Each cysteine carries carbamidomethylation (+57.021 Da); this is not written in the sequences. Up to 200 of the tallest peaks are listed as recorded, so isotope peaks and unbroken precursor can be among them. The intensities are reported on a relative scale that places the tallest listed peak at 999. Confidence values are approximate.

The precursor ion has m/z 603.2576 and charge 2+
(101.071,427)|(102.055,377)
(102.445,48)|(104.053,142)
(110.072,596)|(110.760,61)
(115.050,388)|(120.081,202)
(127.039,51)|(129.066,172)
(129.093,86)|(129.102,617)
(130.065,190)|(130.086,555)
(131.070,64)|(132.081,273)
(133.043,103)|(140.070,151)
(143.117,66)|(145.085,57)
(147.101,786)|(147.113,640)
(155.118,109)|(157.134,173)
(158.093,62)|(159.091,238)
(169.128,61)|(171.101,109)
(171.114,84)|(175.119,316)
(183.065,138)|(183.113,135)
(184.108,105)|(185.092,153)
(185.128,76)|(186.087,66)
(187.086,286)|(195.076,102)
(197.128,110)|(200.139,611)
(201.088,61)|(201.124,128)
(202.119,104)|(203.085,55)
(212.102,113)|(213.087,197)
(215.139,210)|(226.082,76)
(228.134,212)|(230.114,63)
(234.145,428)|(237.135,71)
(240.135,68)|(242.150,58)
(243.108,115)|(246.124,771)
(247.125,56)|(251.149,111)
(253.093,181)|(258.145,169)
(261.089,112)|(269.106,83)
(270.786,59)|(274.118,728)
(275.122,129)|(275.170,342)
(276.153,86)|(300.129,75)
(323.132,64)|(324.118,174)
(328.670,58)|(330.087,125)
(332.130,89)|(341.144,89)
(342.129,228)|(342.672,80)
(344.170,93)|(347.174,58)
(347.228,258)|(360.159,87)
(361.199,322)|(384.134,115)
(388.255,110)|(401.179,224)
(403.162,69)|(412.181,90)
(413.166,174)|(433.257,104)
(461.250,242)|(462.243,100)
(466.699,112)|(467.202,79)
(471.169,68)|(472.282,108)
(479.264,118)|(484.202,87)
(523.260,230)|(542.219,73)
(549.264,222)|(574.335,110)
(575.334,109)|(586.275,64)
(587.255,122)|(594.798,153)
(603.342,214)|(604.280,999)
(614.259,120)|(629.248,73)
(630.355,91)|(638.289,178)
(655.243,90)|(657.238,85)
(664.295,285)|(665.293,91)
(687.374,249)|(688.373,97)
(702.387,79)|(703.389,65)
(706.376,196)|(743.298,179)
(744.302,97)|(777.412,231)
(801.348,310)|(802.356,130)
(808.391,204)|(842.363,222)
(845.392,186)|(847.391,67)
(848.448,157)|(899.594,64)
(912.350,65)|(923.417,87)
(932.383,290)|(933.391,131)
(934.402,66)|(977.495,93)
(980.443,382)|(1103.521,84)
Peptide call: SWMHDSWEK, 0.99
Mods: none; Precursor error: +2.9 ppm; Intensity explained: 31%; Backbone bonds with an ion: 7 of 8; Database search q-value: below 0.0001; Protein match: Uncharacterized protein (CHLRE_09g392282v5, A0A2K3DE97); Residues: 941-949; Taxon: Chlamydomonas reinhardtii; Precursor neutral mass: 1204.501 Da
Matched peaks:
147.113,y1+ +K
276.153,y2+ +E
462.243,y3+ +W
549.264,y4+ +S
664.295,y5+ +D
801.348,y6+ +H
401.179,y6++
932.383,y7+ +M
466.699,y7++
274.118,b2+ +SW
542.219,b4+ +MH
657.238,b5+ +D
129.102,y1-H2O+
130.086,y1-NH3+
258.145,y2-H2O+
912.350,b7-H2O+
246.124,a2+
629.248,a5+
384.134,internal-MHD
403.162,internal-SWE
102.055,E immonium
104.053,M immonium
110.072,H immonium
159.091,W immonium
247.125,a2+ 13C
275.122,b2+ 13C
467.202,y7++ 13C
665.293,y5+ 13C
802.356,y6+ 13C
933.391,y7+ 13C
934.402,y7+ 13C2
Another precursor seems to contribute: QTEAAMEVISK, 2+, precursor 603.81. Ions: b2+ 230.114, y2+ 234.145, y3+ 347.228, y5+ 575.334, y6+ 706.376, y7+ 777.412, y8+ 848.448, y9+ 977.495

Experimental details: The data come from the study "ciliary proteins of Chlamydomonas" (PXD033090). Organism of origin: Chlamydomonas reinhardtii. The protease here was trypsin. For these measurements the instrument was Q Exactive HF and fragmentation was done by HCD.